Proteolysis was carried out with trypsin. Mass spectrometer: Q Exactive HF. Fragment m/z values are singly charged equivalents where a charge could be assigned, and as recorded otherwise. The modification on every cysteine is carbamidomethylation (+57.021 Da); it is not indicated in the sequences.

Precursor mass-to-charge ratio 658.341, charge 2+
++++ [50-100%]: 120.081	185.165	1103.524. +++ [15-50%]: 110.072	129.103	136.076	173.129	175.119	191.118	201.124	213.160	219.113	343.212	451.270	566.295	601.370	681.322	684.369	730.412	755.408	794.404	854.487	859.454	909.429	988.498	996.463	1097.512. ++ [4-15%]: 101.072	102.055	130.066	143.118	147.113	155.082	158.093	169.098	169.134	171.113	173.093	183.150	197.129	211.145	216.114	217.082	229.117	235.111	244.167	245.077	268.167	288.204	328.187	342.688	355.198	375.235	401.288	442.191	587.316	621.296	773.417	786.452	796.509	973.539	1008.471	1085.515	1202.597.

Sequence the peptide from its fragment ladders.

Precursor: m/z 658.341; charge: 2+; neutral mass: 1314.667 Da.

y ladder (C-terminus first), start = water + proton (19.018):
y1 175.119: +156.101 = R
y2 288.204: +113.085 = L/I
y3 401.288: +113.084 = L/I
y5 601.370: +200.082 = tentatively A + E, order unknown
y6 730.412: +129.042 = E
y7 859.454: +129.042 = E
y8 988.498: +129.044 = E
y9 1103.524: +115.026 = D
y10 1202.597: +99.073 = V
MH+ exceeds the last y ion by 113.08, corresponding to L/I

From a start of one proton (1.007), the b ions read from the N-terminal end:
b2 213.160: +212.153 = tentatively L/I + V, order unknown
b3 328.187: +115.027 = D

Putting the steps together: LVDEEE[gap 200.082]LLR. This is not a full sequence. Each L may be isoleucine.

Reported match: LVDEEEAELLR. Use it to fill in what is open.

200.082: AE, 200.080 by calculation
Total: 1314.667 Da calculated, 1314.667 Da from the precursor.

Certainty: 99%
Fragment annotation: imm E at 102.06; y1-NH3+ at 158.09; y1+ at 175.12; a2+ at 185.17; b2+ at 213.16; y2+ at 288.20; b3+ at 328.19; y3+ at 401.29; y5+ at 601.37; y6+ at 730.41; y7+ at 859.45; y8+ at 988.50; y9-H2O+ at 1085.52; y9+ at 1103.52; y10+ at 1202.60